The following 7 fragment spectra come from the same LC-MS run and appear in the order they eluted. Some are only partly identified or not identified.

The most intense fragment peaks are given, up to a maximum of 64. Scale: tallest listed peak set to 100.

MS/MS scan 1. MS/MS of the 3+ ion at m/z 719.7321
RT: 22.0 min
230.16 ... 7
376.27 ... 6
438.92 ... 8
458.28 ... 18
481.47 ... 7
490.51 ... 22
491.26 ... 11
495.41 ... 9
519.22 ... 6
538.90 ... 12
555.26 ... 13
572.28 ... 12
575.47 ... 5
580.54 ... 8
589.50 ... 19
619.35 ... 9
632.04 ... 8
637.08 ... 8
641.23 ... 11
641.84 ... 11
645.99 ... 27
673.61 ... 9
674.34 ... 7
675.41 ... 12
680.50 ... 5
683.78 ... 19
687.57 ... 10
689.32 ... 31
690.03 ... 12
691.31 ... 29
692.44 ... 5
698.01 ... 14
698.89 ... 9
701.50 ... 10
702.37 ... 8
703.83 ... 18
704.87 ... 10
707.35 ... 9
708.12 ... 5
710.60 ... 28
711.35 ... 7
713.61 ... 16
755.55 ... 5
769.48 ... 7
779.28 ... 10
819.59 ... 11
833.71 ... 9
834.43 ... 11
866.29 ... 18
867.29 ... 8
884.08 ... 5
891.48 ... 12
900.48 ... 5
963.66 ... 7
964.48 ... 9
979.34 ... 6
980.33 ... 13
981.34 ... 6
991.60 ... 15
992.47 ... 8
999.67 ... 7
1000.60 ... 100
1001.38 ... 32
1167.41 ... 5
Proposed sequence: [TMT6plex]-C[Carbamidomethyl]EK[TMT6plex]ISTLSC[Carbamidomethyl]ENK[TMT6plex] selected as M+1
P(correct): 99%
Molecular formula: C82[13C]12H161N20[15N]3O29S2; Share of listed intensity explained: 36%; Protein: Interleukin-18 (IL18, Q14116)
Assigned peaks: y1 (376.27); y3 (619.35); y4 (779.28); y5 (866.29); y6 (979.34); y8 (1167.41); y9^2 (641.23); y10^2 (819.59); y11^2 (884.08); b2 (519.22); b3^2 (438.92); b4^2 (495.41); b5^2 (538.90); b6^2 (589.50); b7^2 (645.99); b8^2 (689.32); b9^2 (769.48); b10^2 (834.43); y8-H2O^2 (575.47); y9-H2O^2 (632.04); b6-H2O^2 (580.54); b7-H2O^2 (637.08); b8-H2O^2 (680.50); y6^2 or y2 (490.51); parent-H2O^3 (713.61); y5 iso1 (867.29)

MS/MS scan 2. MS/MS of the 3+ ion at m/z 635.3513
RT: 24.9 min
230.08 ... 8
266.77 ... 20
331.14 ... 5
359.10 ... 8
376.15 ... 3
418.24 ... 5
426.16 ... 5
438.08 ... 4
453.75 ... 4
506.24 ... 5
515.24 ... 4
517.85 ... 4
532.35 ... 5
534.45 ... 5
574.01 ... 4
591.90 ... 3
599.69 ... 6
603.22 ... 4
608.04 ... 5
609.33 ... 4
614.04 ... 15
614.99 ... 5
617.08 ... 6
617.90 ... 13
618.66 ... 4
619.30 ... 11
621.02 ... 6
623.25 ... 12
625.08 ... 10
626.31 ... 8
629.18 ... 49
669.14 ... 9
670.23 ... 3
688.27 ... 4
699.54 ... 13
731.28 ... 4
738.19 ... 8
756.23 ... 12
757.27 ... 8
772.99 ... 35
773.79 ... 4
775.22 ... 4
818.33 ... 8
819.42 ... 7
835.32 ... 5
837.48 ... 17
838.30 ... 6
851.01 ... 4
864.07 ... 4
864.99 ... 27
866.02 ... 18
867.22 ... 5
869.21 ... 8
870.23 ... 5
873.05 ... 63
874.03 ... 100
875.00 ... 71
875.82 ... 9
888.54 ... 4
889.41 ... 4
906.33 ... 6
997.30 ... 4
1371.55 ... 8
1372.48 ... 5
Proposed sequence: [TMT6plex]-EFYSLQASSEK[TMT6plex]R selected as M+1
P(correct): 99%
Molecular formula: C79[13C]8H137N19[15N]2O26; Share of listed intensity explained: 37%; Protein: Progesterone-induced-blocking factor 1 (PIBF1, Q8WXW3)
Assigned peaks: y2 (532.35); y2^2 (266.77); y5 (835.32); y5^2 (418.24); y6 (906.33); y6^2 (453.75); y7^2 (517.85); y9^2 (617.90); y10^2 (699.54); y11^2 (772.99); b1 (359.10); b2 (506.24); b3 (669.14); b4 (756.23); b5 (869.21); b6 (997.30); b10 (1371.55); b11^2 (864.99); y2-NH3 (515.24); y4-NH3 (731.28); y5-NH3 (818.33); b4-H2O (738.19); parent-H2O^3 (629.18); b3 iso1 (670.23); b5 iso1 (870.23); b10 iso1 (1372.48)

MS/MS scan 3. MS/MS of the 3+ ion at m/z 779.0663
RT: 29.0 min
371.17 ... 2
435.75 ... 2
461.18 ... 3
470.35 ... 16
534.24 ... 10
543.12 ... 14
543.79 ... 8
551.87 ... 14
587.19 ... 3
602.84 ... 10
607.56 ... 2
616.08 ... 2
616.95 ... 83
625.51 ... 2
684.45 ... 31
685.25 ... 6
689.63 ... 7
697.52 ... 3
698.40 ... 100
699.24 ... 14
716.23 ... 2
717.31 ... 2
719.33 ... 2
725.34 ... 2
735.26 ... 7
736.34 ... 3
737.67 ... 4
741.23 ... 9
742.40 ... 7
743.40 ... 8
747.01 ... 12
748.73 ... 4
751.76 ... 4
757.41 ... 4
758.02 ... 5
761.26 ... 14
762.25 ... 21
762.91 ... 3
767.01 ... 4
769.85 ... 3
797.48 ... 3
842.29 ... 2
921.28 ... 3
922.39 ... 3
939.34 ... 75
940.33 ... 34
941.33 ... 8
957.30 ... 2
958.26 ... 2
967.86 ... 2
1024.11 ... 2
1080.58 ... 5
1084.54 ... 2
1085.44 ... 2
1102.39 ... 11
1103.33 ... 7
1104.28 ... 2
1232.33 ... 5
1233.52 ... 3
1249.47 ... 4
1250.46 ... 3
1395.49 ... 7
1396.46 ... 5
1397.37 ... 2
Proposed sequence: [TMT6plex]-HVQM[Oxidation]ESQFYPTPNEIIR selected as M+1
P(correct): 95%
Molecular formula: C101[13C]4H161N26[15N]O31S; Share of listed intensity explained: 64%; Protein: Hexokinase HKDC1 (HKDC1, Q2TB90)
Assigned peaks: y7 (842.29); y8 (939.34); y8^2 (470.35); y9 (1102.39); y9^2 (551.87); y10 (1249.47); b6 (957.30); b8^2 (616.95); b9 (1395.49); b9^2 (698.40); b10^2 (747.01); b16^2 (1080.58); b7-H2O^2 (534.24); b7^2 or y9-NH3^2 (543.12); y6 or b4 (741.23); y8 iso1 (940.33); y9 iso1 (1103.33); y10 iso1 (1250.46); b9 iso1 (1396.46)

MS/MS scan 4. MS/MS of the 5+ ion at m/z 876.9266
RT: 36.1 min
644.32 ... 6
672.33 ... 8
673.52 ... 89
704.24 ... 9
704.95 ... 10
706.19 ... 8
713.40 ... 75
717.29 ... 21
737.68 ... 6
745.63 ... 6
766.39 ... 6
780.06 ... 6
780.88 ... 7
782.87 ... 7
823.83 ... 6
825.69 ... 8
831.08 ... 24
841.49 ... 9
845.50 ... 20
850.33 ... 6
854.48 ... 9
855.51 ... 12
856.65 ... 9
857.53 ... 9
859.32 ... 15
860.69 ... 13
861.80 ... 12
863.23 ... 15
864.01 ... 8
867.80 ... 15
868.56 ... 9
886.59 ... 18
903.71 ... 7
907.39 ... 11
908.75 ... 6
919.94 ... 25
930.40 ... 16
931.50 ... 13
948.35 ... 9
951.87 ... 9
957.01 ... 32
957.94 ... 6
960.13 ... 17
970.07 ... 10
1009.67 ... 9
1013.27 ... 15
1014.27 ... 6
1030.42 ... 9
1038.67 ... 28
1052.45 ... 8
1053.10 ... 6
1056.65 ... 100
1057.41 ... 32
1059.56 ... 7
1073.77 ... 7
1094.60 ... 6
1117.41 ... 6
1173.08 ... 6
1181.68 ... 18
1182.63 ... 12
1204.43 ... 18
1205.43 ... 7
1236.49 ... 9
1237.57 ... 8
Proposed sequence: [TMT6plex]-TTVLVK[TMT6plex]NEESLVFVQTDK[TMT6plex]PIYK[TMT6plex]PEQTVK[TMT6plex] selected as M+1
P(correct): 98%
Molecular formula: C187[13C]20H341N40[15N]5O56; Share of listed intensity explained: 12%; Protein: Alpha-2-macroglobulin (A2M, Q7SIH1)
Assigned peaks: y6 (930.40); y10^2 (831.08); y19^3 (970.07); b12^2 (886.59); b13^2 (960.13); b15^2 (1073.77); b14^2 or y11^2 (1009.67); b17^2 or y14^2 (1181.68)

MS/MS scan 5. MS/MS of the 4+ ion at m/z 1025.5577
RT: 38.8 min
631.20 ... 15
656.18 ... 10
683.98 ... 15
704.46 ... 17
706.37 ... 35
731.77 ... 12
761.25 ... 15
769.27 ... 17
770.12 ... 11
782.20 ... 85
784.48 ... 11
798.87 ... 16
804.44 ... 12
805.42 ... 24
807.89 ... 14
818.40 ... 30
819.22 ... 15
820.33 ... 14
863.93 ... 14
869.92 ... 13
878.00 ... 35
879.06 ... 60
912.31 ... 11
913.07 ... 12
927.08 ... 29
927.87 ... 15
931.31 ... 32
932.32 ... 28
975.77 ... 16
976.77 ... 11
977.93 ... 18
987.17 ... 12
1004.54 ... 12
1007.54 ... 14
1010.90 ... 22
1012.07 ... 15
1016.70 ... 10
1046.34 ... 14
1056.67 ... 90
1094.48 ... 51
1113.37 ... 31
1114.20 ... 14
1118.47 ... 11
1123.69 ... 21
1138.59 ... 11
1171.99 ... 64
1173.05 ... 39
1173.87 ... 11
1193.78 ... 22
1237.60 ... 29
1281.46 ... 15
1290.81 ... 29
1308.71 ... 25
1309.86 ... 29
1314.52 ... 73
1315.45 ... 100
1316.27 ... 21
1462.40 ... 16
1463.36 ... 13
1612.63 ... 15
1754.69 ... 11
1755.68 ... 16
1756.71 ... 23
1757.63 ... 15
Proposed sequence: [TMT6plex]-C[Carbamidomethyl]LQSGTLFRDEAFPPVPQSLGYK[TMT6plex]DLGPNSSK[TMT6plex] selected as M+3
P(correct): 80%
Not ruled out: [TMT6plex]-C[Carbamidomethyl]LQSGTLFRDEAFPPVPQ[Deamidated]SLGYK[TMT6plex]DLGPNSSK[TMT6plex] selected as M+2 [10%]
A deamidated peptide is hard to tell from a heavier isotope of the unmodified one.
Protein: Calpain-1 catalytic subunit (CAPN1, P07384)
Assigned peaks, assuming the first: y5 (761.25); y6 (818.40); y7 (931.31); y8 (1046.34); y15^3 (683.98); y18^2 (1171.99); b3 (631.20); b10^2 (704.46); b12^2 (804.44); b13 (1754.69); b13^2 (878.00); b20^2 (1237.60); y6 iso1 (819.22)

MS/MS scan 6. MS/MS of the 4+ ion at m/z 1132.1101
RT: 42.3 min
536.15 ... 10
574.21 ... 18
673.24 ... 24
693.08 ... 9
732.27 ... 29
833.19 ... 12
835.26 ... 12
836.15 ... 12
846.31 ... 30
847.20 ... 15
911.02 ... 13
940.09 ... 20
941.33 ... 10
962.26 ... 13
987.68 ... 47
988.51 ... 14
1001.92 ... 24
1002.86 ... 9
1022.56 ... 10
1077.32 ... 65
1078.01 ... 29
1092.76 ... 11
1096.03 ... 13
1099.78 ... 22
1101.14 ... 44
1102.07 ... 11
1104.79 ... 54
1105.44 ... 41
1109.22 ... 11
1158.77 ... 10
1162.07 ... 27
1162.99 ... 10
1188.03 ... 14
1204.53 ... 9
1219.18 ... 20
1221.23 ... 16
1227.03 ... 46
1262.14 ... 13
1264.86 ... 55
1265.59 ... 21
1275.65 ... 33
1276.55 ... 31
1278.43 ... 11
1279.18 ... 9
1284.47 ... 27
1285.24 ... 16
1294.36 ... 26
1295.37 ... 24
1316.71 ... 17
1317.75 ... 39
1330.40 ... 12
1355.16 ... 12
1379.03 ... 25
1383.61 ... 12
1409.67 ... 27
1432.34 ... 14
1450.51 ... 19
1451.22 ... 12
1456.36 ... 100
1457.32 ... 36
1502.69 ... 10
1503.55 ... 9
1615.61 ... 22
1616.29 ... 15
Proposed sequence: [TMT6plex]-C[Carbamidomethyl]ALVC[Carbamidomethyl]EC[Carbamidomethyl]TAPESVSGK[TMT6plex]DNLPFLNSVLK[TMT6plex]NPVC[Carbamidomethyl]K[TMT6plex] selected as M+2
P(correct): 98%
Molecular formula: C185[13C]16H332N46[15N]4O58S4; Share of listed intensity explained: 51%; Protein: Inositol polyphosphate 4-phosphatase type II (INPP4B, O15327)
Assigned peaks: y2 (536.15); y4 (732.27); y5 (846.31); y7 (1316.71); y13^2 (987.68); y16^2 (1158.77); y18^3 (911.02); y19^2 (1409.67); y19^3 (940.09); y21^3 (1001.92); y23^2 (1615.61); y23^3 (1077.32); y26^3 (1188.03); y28^3 (1284.47); y30^3 (1355.16); b3 (574.21); b4 (673.24); b5 (833.19); b6 (962.26); b9 (1294.36); b16^2 (1104.79); b17^2 (1162.07); b18^2 (1219.18); b19^2 (1275.65); b28^3 (1264.86); y24^3 or y15^2 (1101.14); y5 iso1 (847.20); b9 iso1 (1295.37)

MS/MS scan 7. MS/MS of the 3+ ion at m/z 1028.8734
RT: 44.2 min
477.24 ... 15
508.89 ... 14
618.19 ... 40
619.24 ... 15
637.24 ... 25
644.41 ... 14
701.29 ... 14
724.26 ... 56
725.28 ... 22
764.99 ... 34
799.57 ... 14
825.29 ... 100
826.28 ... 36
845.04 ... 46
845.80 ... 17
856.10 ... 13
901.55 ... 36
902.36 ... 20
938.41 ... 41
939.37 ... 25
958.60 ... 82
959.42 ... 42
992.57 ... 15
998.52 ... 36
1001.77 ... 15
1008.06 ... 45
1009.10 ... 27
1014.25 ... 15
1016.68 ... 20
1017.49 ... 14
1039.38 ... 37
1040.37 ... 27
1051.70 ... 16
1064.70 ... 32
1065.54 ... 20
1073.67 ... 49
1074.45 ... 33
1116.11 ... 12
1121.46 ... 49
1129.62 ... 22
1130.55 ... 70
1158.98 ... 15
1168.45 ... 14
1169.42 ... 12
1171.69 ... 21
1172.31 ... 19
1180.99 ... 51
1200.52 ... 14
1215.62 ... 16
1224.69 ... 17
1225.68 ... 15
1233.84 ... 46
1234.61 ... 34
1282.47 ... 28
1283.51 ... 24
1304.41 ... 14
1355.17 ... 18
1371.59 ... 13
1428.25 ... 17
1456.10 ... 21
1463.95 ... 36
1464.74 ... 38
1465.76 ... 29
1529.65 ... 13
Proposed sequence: [TMT6plex]-LC[Carbamidomethyl]DRLELASLQC[Carbamidomethyl]LN[Deamidated]ETLTSC[Carbamidomethyl]TK[TMT6plex]
P(correct): 55%
Not ruled out: [TMT6plex]-LC[Carbamidomethyl]DRLELASLQC[Carbamidomethyl]LNETLTSC[Carbamidomethyl]TK[TMT6plex] selected as M+1 [35%]
A deamidated peptide is hard to tell from a heavier isotope of the unmodified one.
Protein: DnaJ homolog subfamily C member 2 (DNAJC2, Q99543)
Assigned peaks, assuming the first: y2 (477.24); y3 (637.24); y4 (724.26); y5 (825.29); y6 (938.41); y7 (1039.38); y8 (1168.45); y9 (1283.51); y19^2 (1233.84); y21^2 (1371.59); b3 (618.19); b6^2 (508.89); b7 (1129.62); b8 (1200.52); b9^2 (644.41); b10^2 (701.29); b11^2 (764.99); b12^2 (845.04); b13^2 (901.55); b17^2 (1130.55); b18^2 (1180.99); b19^2 (1224.69); b20^2 (1304.41); b21^2 (1355.17); b17-H2O^2 (1121.46); b19-H2O^2 (1215.62); y4 iso1 (725.28); y5 iso1 (826.28); y6 iso1 (939.37); y7 iso1 (1040.37); y8 iso1 (1169.42)

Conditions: The sample comes from Homo sapiens. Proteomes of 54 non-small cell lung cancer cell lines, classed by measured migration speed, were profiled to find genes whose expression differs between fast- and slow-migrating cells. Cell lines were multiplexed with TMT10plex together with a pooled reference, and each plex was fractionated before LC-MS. The proteins had been digested by trypsin. Which instrument and fragmentation? Orbitrap Fusion Lumos and CID. MS2 resolution: low (0.5 m/z tolerance).